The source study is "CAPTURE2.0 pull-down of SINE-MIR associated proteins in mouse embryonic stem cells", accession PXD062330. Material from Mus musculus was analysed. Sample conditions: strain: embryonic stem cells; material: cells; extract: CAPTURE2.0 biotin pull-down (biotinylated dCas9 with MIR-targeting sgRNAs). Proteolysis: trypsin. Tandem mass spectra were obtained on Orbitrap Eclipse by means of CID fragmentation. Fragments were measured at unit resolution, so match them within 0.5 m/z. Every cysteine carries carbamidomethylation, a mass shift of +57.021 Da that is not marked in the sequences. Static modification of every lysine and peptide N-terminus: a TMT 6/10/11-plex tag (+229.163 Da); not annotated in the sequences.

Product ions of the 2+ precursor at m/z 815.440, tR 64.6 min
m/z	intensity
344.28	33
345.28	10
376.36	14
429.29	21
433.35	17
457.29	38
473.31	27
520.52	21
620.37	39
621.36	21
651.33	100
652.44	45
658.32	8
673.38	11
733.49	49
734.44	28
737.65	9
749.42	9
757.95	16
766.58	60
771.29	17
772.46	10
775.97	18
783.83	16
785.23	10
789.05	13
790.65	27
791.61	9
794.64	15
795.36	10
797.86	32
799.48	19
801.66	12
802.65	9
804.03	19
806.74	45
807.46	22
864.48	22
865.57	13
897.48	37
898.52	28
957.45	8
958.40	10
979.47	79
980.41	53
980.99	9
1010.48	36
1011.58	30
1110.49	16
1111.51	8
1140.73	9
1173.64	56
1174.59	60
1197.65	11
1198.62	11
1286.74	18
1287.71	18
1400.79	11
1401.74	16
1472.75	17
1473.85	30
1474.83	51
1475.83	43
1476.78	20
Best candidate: NIYLMDMSGK
Assignment confidence: 99%
Modified residues: only the fixed ones | Calculated monoisotopic mass: 1628.8672 Da | Matched intensity: 57% | Bonds covered: 9 of 9 | Protein match: Replication protein A 70 kDa DNA-binding subunit (Rpa1, Q8VEE4) | Location: 354-363 | Species: Mus musculus | Measured neutral mass: 1628.865 Da
Assignments: y1 at 376.36 | y2 at 433.35 | y4 at 651.33 | y5 at 766.58 | y6 at 897.48 | y7 at 1010.48 | y8 at 1173.64 | y9 at 1286.74 | b1 at 344.28 | b2 at 457.29 | b3 at 620.37 | b4 at 733.49 | b5 at 864.48 | b6 at 979.47 | b7 at 1110.49 | b8 at 1197.65 | y5-NH3 at 749.42 | a2 at 429.29 | p-H2O²⁺ at 806.74 | b3 13C at 621.36 | y4 13C at 652.44 | b4 13C at 734.44 | b5 13C at 865.57 | b6 13C at 980.41 | y7 13C at 1011.58 | b7 13C at 1111.51 | y9 13C at 1287.71